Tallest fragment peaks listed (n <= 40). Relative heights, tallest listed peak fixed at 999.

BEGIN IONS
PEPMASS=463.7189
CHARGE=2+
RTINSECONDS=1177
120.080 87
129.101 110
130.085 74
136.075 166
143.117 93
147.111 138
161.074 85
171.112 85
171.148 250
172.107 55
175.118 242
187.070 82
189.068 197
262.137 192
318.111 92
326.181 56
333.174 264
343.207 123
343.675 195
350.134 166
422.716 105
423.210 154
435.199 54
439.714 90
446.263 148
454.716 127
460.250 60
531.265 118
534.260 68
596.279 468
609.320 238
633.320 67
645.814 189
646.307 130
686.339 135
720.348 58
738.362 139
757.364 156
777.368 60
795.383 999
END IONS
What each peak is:
147.111	y(1) +K
262.137	y(2) +D
333.174	y(3) +A
609.320	y(5) +YL
738.362	y(6) +E
795.383	y(7) +G
189.068	b(2) +MG
318.111	b(3) +E
129.101	y(1)-H2O
130.085	y(1)-NH3
720.348	y(6)-H2O
777.368	y(7)-H2O
161.074	a(2)
187.070	internal GE
350.134	internal GEY
136.075	immonium Y
Best hit: MGEYLADK
Confidence: firm
Modifications: none | Formula: C40H63N9O14S | Precursor error: +1.9 ppm | Precursor neutral mass: 925.423 Da | Residues whose order the peaks leave open: Y4-L5

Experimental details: The protease here was trypsin. Fragmentation: HCD; instrument: Orbitrap Exploris 480.